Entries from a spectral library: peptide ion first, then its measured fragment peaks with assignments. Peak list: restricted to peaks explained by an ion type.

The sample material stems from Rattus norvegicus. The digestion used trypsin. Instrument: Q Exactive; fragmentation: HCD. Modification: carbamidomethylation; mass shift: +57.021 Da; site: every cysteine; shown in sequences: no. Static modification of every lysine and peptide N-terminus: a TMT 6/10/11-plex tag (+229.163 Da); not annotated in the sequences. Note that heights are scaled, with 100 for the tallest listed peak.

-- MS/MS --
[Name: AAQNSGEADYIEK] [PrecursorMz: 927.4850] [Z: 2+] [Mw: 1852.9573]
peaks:
peak_mz:230.170; abundance:100; ion:intact tag
peak_mz:273.212; abundance:25; ion:a1
peak_mz:301.207; abundance:36; ion:b1
peak_mz:344.250; abundance:11; ion:a2
peak_mz:372.244; abundance:26; ion:b2
peak_mz:376.275; abundance:54; ion:y1
peak_mz:472.307; abundance:6; ion:a3
peak_mz:500.303; abundance:17; ion:b3
peak_mz:505.318; abundance:19; ion:y2
peak_mz:586.352; abundance:4; ion:a4
peak_mz:614.346; abundance:18; ion:b4
peak_mz:618.402; abundance:13; ion:y3
peak_mz:701.379; abundance:4; ion:b5
peak_mz:781.465; abundance:41; ion:y4
peak_mz:859.444; abundance:5; ion:a7
peak_mz:887.442; abundance:13; ion:b7
peak_mz:896.490; abundance:6; ion:y5
peak_mz:918.480; abundance:11; ion:parent-18^2
peak_mz:918.974; abundance:15; ion:parent-17^2
peak_mz:958.479; abundance:6; ion:b8
peak_mz:1073.506; abundance:43; ion:b9
peak_mz:1153.594; abundance:11; ion:y8
peak_mz:1236.564; abundance:16; ion:b10
peak_mz:1240.621; abundance:5; ion:y9
peak_mz:1349.654; abundance:6; ion:b11
peak_mz:1478.687; abundance:11; ion:b12
peak_mz:1553.762; abundance:4; ion:y12
How sure: 99%

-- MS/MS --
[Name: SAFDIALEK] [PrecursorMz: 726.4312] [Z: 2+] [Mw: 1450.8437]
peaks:
peak_mz:120.081; abundance:12; ion:Imm-F
peak_mz:230.169; abundance:96; ion:intact tag
peak_mz:317.200; abundance:23; ion:b1
peak_mz:376.275; abundance:56; ion:y1
peak_mz:618.399; abundance:17; ion:y3
peak_mz:650.333; abundance:100; ion:b4
peak_mz:689.440; abundance:15; ion:y4
peak_mz:763.423; abundance:13; ion:b5
peak_mz:802.523; abundance:18; ion:y5
peak_mz:834.455; abundance:40; ion:b6
peak_mz:947.544; abundance:13; ion:b7
peak_mz:1064.609; abundance:15; ion:y7
How sure: 99%

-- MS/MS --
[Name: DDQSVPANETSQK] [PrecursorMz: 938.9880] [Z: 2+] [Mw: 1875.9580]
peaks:
peak_mz:230.170; abundance:74; ion:intact tag
peak_mz:345.197; abundance:23; ion:b1
peak_mz:376.276; abundance:32; ion:y1
peak_mz:460.224; abundance:81; ion:b2
peak_mz:504.334; abundance:9; ion:y2
peak_mz:588.282; abundance:29; ion:b3
peak_mz:591.364; abundance:20; ion:y3
peak_mz:647.319; abundance:16; ion:a4
peak_mz:657.304; abundance:7; ion:b4-18
peak_mz:675.314; abundance:84; ion:b4
peak_mz:692.413; abundance:19; ion:y4
peak_mz:746.387; abundance:21; ion:a5
peak_mz:774.383; abundance:51; ion:b5
peak_mz:930.470; abundance:17; ion:parent-17^2
peak_mz:930.969; abundance:22; ion:parent-17^2 isotope
peak_mz:935.498; abundance:6; ion:y6
peak_mz:1006.529; abundance:6; ion:y7
peak_mz:1103.590; abundance:74; ion:y8
peak_mz:1104.591; abundance:100; ion:y8 isotope
How sure: 99%

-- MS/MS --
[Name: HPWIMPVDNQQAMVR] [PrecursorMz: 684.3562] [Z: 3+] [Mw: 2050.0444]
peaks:
peak_mz:104.053; abundance:11; ion:Imm-M
peak_mz:110.071; abundance:24; ion:Imm-H
peak_mz:159.092; abundance:13; ion:Imm-W
peak_mz:169.133; abundance:32; ion:internal PV-28
peak_mz:175.119; abundance:21; ion:y1
peak_mz:197.128; abundance:9; ion:internal PV
peak_mz:230.170; abundance:58; ion:intact tag
peak_mz:256.144; abundance:18; ion:internal PW-28
peak_mz:284.139; abundance:17; ion:internal PW
peak_mz:312.155; abundance:13; ion:internal PVD
peak_mz:325.684; abundance:72; ion:b3^2
peak_mz:339.234; abundance:26; ion:a1
peak_mz:367.229; abundance:100; ion:b1
peak_mz:382.226; abundance:20; ion:b4^2
peak_mz:464.280; abundance:12; ion:b2
peak_mz:476.265; abundance:18; ion:y4
peak_mz:650.361; abundance:32; ion:b3
peak_mz:735.447; abundance:13; ion:a4
peak_mz:763.443; abundance:18; ion:b4
peak_mz:846.425; abundance:31; ion:y7
peak_mz:894.484; abundance:12; ion:b5
peak_mz:961.456; abundance:22; ion:y8
peak_mz:1157.570; abundance:33; ion:y10
peak_mz:1158.576; abundance:45; ion:y10 isotope
How sure: 99%